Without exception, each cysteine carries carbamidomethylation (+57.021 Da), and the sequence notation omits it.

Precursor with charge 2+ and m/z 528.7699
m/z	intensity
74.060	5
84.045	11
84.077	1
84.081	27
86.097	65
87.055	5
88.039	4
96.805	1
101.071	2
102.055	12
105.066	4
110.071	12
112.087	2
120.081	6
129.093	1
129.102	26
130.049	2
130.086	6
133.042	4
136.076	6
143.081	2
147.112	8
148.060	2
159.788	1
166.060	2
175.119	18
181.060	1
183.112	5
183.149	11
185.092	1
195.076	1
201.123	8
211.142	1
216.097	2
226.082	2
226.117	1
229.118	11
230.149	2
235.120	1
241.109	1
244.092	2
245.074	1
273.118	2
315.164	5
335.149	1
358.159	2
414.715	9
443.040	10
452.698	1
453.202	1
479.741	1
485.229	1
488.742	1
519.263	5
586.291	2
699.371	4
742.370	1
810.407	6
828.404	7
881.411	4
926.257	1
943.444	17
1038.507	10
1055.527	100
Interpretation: LDELRDE[Dehydrated]GK
Certainty: 80%
Also possible: LDELRD[Dehydrated]EGK 5%
The peaks do not settle the modification site.
Protein: Albumin (ALB, P02768); Position in protein: 206-214
Assignments, assuming the first: y1 (147.112), y3 (315.164), y5 (586.291), y6 (699.371), y7^2 (414.715), y8 (943.444), b2 (229.118), b3 (358.159), b6 (742.370), y1-H2O (129.102), y1-NH3 (130.086), y7-H2O (810.407), a2 (201.123), Imm-E-H2O (84.045), Imm-K-NH3 (84.081), Imm-L/I (86.097), Imm-D (88.039), Imm-E (102.055), Imm-R-NH3 (112.087)

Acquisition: The sample analysed here came from Homo sapiens. Experimental condition: material: cerebrospinal fluid. Cleaved with trypsin. Instrument = Q Exactive. Fragments with a clear isotope pattern were recalculated as singly charged ions.